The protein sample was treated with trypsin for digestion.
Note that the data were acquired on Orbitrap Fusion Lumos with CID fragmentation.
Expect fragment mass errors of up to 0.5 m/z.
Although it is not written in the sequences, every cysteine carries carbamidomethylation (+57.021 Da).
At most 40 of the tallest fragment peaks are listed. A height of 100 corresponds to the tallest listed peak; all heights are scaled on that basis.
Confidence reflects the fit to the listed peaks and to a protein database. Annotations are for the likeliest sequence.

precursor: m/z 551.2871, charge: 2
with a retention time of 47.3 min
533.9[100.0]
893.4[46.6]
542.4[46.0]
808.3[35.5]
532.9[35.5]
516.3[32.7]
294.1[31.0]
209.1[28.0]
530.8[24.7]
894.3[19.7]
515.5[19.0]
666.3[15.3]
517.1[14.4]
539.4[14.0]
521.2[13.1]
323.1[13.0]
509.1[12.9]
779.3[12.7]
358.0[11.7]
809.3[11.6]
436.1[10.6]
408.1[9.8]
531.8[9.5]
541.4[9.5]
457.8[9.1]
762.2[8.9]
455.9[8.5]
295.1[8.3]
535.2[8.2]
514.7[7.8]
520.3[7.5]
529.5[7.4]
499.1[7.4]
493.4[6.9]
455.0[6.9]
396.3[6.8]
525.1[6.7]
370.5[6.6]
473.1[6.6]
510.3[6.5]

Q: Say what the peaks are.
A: 209.1 is b2 | 294.1 is y2 | 323.1 is b3 | 408.1 is a4 | 436.1 is b4 | 516.3 is y9^2+ | 542.4 is p-H2O^2+ | 666.3 is y6 | 779.3 is y7 | 808.3 is b8 | 809.3 is b8 13C | 893.4 is y8 | 894.3 is y8 13C

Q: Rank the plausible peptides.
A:
- AHNLGSIDFK, probability 0.99

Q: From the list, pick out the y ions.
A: y2, y6, y7, y8 and y9.

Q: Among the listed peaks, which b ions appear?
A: b2, b3, b4 and b8.

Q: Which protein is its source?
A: Uncharacterized protein (A0A220K8L1), residues 195 to 204; number of other genes with the same peptide: 1.